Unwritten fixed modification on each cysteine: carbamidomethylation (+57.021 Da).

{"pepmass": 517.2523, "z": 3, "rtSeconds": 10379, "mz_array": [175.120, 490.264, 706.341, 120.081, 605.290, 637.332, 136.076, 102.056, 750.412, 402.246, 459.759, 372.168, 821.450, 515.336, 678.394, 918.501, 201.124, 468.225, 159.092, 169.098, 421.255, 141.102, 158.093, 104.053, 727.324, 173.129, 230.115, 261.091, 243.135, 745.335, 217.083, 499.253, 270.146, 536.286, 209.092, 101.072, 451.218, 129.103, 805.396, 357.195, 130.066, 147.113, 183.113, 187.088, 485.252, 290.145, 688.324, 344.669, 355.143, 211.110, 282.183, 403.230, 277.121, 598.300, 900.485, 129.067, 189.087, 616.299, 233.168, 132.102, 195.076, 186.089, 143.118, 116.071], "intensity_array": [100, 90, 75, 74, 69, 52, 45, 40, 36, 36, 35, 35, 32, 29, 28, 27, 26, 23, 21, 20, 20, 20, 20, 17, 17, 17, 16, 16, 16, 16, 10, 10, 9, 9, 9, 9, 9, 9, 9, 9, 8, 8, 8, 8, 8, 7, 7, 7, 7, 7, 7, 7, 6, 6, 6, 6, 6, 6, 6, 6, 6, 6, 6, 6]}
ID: QGWLMEVTDSLDR
P(correct): 0.99
Mods: none
Formula: C66H104N18O23S
Calculated mass: 1548.7242 Da
Backbone bonds with an ion: 11 of 12
Taxon: Homo sapiens
Precursor neutral mass: 1548.735 Da
Residues the ladder does not order: Q1-G2
Fragment assignments: 175.120 is y1 +R | 290.145 is y2 +D | 403.230 is y3 +L | 490.264 is y4 +S | 605.290 is y5 +D | 706.341 is y6 +T | 805.396 is y7 +V | 186.089 is b2 +QG | 372.168 is b3 +W | 485.252 is b4 +L | 616.299 is b5 +M | 745.335 is b6 +E | 688.324 is y6-H2O | 344.669 is y6-H2O^2 | 355.143 is b3-NH3 | 468.225 is b4-NH3 | 727.324 is b6-H2O | 101.072 is a1 | 158.093 is a2 | 173.129 is internal VT-CO | 183.113 is internal VT-H2O | 189.087 is internal TD-CO | 201.124 is internal VT | 217.083 is internal TD | 261.091 is internal ME | 357.195 is internal GWL | 102.056 is E immonium | 104.053 is M immonium | 159.092 is W immonium

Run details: The biological source of the sample is Homo sapiens. Sample details: method: Q Exactive, LC-MS/MS. Cleavage enzyme: trypsin. Ions fragmented via HCD.